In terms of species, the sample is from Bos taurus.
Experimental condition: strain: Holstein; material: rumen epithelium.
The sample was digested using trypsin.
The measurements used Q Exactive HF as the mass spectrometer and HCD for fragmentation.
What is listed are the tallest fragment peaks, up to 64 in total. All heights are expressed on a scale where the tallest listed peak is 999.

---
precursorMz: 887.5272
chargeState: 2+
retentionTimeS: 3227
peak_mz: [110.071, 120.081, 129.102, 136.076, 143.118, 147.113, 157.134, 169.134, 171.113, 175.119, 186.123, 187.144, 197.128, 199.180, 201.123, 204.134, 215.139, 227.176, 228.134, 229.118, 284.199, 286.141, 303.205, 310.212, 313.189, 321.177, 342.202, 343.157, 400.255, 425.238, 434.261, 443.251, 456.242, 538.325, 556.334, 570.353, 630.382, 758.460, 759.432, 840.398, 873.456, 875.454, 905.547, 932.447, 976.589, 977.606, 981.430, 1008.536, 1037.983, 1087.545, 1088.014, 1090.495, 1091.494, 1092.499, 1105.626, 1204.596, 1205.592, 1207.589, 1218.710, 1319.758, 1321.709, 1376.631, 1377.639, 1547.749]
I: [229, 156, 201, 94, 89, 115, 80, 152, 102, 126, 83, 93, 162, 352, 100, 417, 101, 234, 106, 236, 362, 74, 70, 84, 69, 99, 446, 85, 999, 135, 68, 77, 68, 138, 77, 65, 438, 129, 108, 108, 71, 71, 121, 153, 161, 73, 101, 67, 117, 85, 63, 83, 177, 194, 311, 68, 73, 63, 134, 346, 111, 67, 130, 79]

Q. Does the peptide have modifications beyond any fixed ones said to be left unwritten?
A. No, none to report.

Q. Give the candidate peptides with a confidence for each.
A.
- LDLITIEAFKPVLSSK (confidence 0.99)

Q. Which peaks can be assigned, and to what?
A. {"y(1)": 147.11, "y(3)": 321.18, "y(4)": 434.26, "y(6)": 630.38, "y(8)": 905.55, "y(9)": 976.59, "y(10)": 1105.63, "y(11)": 1218.71, "y(12)": 1319.76, "b(2)": 229.12, "b(3)": 342.20, "b(5)": 556.33, "y(1)-H2O": 129.10, "b(5)-H2O": 538.33, "a(2)": 201.12, "internal-PVL": 310.21, "internal-DLIT": 443.25, "imm. F": 120.08}

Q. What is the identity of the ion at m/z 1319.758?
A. The peak at m/z 1319.758 is y(12): the last 12 residues (TIEAFKPVLSSK), charge 1+.

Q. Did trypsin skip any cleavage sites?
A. None were missed.

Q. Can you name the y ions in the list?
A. y1, y3, y4, y6, y8, y9, y10, y11 and y12.